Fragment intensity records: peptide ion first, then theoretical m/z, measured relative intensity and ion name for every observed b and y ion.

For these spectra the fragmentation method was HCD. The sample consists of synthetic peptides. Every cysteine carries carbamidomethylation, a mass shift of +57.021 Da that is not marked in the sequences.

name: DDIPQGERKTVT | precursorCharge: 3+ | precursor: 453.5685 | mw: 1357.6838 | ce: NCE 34
     mass Intensity     label
=============================
  508.280       100      y9++
  231.061        23        b2
  790.442        13        y7
  459.754        10      y8++
  120.066         7        y1
  918.500         7        y8
  564.822         6     y10++
  219.134         3        y2
  395.725         2      y7++
  604.378         2        y5
 1015.553         1        y9
  344.145         1        b3
  622.336         1     y11++
  733.420         1        y6
  448.277         1        y4
  302.692         1      y5++
  320.182         1        y3
$$$$

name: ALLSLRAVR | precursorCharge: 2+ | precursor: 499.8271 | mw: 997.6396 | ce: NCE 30
     mass Intensity     label
=============================
  175.119       100        y1
  185.128        66        b2
  824.535        62        b8
  407.767        26      y7++
  345.224        15        y3
  464.309        15      y8++
  701.442        14        y6
  298.213        13        b3
  725.467        12        b7
  814.526        12        y7
  654.430        10        b6
  351.224         8      y6++
  385.245         6        b4
  501.326         3        y4
  307.708         2      y5++
$$$$

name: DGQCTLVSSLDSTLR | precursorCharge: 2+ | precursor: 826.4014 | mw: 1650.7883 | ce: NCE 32
     mass Intensity     label
=============================
  878.458       100        y8
  977.526        63        y9
  704.394        50        y6
  301.114        35        b3
  476.283        34        y4
 1090.610        28       y10
 1191.658        24       y11
  791.426        24        y7
 1351.689        14       y12
  591.310        13        y5
  175.119        11        y1
  173.056        11        b2
  461.145        10        b4
  675.277         7        b6
  562.193         5        b5
  740.377         5     y13++
  288.203         4        y2
  774.345         3        b7
$$$$